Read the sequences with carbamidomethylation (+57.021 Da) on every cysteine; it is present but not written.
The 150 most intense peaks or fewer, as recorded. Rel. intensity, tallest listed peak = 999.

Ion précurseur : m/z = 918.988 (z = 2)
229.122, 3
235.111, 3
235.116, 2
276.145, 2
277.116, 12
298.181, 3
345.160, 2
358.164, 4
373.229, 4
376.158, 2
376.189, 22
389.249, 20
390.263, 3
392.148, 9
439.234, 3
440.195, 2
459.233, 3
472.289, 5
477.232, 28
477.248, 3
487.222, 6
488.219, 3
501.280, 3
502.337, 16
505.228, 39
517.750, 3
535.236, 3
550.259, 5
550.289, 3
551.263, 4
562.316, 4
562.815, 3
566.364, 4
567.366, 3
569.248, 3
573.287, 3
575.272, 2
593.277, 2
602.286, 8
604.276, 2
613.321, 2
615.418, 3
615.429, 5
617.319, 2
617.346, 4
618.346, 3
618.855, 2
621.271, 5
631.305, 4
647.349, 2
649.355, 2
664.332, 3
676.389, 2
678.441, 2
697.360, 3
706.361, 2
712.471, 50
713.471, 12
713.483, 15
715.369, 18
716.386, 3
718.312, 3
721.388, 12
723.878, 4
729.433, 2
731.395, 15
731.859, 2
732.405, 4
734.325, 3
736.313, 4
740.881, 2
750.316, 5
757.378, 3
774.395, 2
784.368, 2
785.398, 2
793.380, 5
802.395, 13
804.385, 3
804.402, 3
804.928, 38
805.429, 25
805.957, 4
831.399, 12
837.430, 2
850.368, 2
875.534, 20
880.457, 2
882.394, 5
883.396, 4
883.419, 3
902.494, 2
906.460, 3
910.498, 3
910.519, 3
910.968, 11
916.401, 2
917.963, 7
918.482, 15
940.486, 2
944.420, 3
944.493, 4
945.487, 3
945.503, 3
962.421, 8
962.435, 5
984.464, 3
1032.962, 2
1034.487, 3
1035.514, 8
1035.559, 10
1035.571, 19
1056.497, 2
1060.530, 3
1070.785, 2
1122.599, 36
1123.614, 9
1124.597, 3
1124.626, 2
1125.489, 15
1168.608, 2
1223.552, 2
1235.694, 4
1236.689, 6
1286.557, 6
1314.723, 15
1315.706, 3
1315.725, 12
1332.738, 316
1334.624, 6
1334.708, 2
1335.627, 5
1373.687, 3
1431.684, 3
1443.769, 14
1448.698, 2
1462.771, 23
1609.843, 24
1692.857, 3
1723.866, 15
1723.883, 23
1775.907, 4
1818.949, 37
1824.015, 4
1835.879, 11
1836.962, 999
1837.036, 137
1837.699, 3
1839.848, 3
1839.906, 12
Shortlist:
  LDFEPLSCYPIINKK [0.99]
Mods: only the fixed ones; Chemical formula: C85H133N19O24S; Matched intensity: 73%; Backbone bonds with an ion: 12 of 14; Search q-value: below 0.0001; Protein match: Immunity MXAN-0049 protein domain-containing protein (D1632_00150, A0A3M7LGF3); Protein positions: 44-58; Order not shown by the fragments: N13-K15
Labelled peaks:
389.249  y(3)
502.337  y(4)
615.418  y(5)
712.471  y(6)
875.534  y(7)
1035.571  y(8)
1122.599  y(9)
1235.694  y(10)
1332.738  y(11)
731.395  y(12)(2+)
804.928  y(13)(2+)
1723.866  y(14)
229.122  b(2)
376.189  b(3)
505.228  b(4)
602.286  b(5)
715.369  b(6)
802.395  b(7)
962.435  b(8)
1125.489  b(9)
1448.698  b(12)
1314.723  y(11)-H2O
1315.706  y(11)-NH3
1443.769  y(12)-H2O
487.222  b(4)-H2O
697.360  b(6)-H2O
944.420  b(8)-H2O
837.430  b(14)-NH3(2+)
477.232  a(4)
1836.962  precursor
392.148  internal-DFE
566.364  internal-PIINK
621.271  internal-PLSCY
567.366  internal-PIINK iso1
713.471  y(6) iso1
805.429  y(13)(2+) iso1
1236.689  y(10) iso1
1315.725  y(11)-H2O iso1

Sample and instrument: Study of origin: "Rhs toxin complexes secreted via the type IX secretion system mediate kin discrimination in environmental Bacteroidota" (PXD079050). Sample organism: Chryseobacterium nematophagum. Sample conditions: material: culture supernatant (secreted proteins); time: overnight culture; extract: TCA precipitation. Cleavage enzyme: trypsin. Spectrometer: timsTOF HT.